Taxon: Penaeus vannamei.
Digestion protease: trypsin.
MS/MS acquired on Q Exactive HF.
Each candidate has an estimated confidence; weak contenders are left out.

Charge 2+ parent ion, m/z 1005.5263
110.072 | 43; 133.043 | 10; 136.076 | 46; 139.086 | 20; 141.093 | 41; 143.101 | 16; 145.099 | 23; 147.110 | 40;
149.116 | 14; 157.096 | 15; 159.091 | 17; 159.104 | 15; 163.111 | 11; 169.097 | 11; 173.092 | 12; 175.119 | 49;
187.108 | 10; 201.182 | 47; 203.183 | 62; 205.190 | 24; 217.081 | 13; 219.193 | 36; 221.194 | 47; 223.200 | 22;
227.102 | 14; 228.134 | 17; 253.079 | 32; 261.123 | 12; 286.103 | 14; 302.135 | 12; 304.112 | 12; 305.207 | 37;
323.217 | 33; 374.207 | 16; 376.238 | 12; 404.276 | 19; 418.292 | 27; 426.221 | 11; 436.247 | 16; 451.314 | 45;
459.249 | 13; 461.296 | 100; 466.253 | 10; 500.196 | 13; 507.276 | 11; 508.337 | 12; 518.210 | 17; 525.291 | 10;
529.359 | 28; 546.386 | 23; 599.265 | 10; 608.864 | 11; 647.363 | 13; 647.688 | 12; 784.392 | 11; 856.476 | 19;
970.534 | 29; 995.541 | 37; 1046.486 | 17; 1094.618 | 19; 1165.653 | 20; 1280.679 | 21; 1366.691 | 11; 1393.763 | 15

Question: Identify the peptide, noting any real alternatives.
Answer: TDSVDVLDAVGSNIVVNHR
P(correct): 90%

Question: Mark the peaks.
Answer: 175.119 (y1), 426.221 (y3), 525.291 (y4), 995.541 (y9), 1094.618 (y10), 1165.653 (y11), 1280.679 (y12), 1393.763 (y13), 217.081 (b2), 304.112 (b3), 518.210 (b5), 286.103 (b3-18), 500.196 (b5-18), 599.265 (b6-18), 228.134 (internal AVG), 302.135 (internal DSV), 110.072 (imm. H)

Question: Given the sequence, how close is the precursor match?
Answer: Computed m/z 1005.5162, giving +10.1 ppm error.

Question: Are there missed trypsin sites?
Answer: None were missed.

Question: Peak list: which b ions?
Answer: b2, b3 and b5.